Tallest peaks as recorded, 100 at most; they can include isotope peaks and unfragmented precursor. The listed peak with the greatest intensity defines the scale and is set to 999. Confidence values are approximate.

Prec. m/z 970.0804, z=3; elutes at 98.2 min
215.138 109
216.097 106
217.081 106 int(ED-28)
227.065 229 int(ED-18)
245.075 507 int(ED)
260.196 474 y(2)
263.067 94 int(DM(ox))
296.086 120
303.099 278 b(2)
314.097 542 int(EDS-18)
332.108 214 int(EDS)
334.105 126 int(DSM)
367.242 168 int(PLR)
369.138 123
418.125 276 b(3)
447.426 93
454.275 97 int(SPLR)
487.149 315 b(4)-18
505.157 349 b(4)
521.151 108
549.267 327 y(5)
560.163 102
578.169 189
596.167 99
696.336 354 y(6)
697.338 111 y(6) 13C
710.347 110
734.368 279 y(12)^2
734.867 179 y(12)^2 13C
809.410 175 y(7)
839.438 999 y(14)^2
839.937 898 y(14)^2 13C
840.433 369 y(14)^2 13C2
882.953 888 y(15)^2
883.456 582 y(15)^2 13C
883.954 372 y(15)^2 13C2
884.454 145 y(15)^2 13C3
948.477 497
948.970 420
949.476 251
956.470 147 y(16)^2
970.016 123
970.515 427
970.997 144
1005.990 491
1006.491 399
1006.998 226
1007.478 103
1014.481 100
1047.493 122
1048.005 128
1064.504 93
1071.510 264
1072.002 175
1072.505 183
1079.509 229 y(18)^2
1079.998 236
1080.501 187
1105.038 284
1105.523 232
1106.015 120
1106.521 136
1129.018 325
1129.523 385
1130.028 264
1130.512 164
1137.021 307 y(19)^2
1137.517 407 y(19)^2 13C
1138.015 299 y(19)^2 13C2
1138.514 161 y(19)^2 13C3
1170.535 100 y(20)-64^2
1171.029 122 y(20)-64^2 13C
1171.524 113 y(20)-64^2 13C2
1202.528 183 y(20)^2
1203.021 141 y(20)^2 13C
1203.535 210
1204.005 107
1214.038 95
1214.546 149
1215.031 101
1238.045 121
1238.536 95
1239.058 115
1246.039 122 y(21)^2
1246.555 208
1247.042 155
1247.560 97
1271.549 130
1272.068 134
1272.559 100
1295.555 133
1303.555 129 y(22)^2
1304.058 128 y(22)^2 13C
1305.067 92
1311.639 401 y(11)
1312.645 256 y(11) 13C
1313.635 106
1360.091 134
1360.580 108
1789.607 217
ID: (ac)-MEDSMDMDM(ox)SPLRPQNYLFGCELK (prob. 0.60); (ac)-MEDSMDM(ox)DMSPLRPQNYLFGCELK (prob. 0.35)
Too few site-determining ions to place the modification firmly.
Protein match: Nucleophosmin (NPM1, P06748) | Organism: Homo sapiens

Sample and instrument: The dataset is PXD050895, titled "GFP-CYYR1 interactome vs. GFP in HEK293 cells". Sample from Homo sapiens. Conditions of this sample: strain: HEK293; material: cell lysate; extract: GFP-Trap affinity pull-down. Digested with trypsin. The fragmentation method was HCD, and the measurements were made on Q Exactive HF-X.